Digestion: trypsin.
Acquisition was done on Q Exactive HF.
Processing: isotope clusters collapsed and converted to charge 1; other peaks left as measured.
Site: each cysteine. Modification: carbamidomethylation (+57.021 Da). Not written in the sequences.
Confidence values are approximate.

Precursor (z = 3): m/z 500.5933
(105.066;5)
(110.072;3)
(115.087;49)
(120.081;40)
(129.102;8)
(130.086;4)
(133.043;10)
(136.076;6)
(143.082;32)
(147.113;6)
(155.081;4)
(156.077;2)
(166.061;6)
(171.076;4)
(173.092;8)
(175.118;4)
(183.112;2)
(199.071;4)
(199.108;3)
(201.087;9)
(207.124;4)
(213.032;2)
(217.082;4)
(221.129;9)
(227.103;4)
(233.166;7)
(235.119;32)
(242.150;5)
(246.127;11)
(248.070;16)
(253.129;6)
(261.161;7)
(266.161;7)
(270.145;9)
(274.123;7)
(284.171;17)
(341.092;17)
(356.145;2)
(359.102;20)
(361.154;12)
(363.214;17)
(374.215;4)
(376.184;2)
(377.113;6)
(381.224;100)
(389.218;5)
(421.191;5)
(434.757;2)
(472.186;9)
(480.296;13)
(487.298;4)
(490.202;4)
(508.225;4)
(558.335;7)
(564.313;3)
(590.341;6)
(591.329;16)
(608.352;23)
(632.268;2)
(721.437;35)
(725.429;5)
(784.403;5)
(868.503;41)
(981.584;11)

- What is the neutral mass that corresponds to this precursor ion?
  1498.758 Da = 3 × (m/z − 1.00728).

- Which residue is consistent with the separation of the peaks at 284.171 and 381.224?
  Here the gap is 97.053, a match for proline (P) with its residue mass of 97.053.

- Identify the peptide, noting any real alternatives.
  AAESCLFIQVPHK [high, 99%]

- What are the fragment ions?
  110.072,imm(H)
115.087,a2
120.081,imm(F)
129.102,y1-H2O
130.086,y1-NH3
133.043,imm(C(cam))
143.082,b2
147.113,y1
173.092,internal-AE-CO
199.071,internal-ES-H2O
201.087,internal-AE
207.124,internal-PH-CO
217.082,internal-ES
233.166,internal-LF-CO
235.119,internal-PH
242.150,internal-IQ
246.127,internal-CL-CO
248.070,internal-SC
261.161,internal-LF
266.161,y2-H2O
274.123,internal-CL
284.171,y2
359.102,internal-ESC-H2O
361.154,internal-SCL
363.214,y3-H2O
377.113,internal-ESC
381.224,y3
389.218,internal-FIQ
421.191,internal-CLF
434.757,y7 2+
480.296,y4
508.225,internal-SCLF
591.329,y5-NH3
608.352,y5
632.268,b6
721.437,y6
868.503,y7
981.584,y8

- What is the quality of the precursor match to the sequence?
  m/z (calc) = 500.5940; error = -1.4 ppm.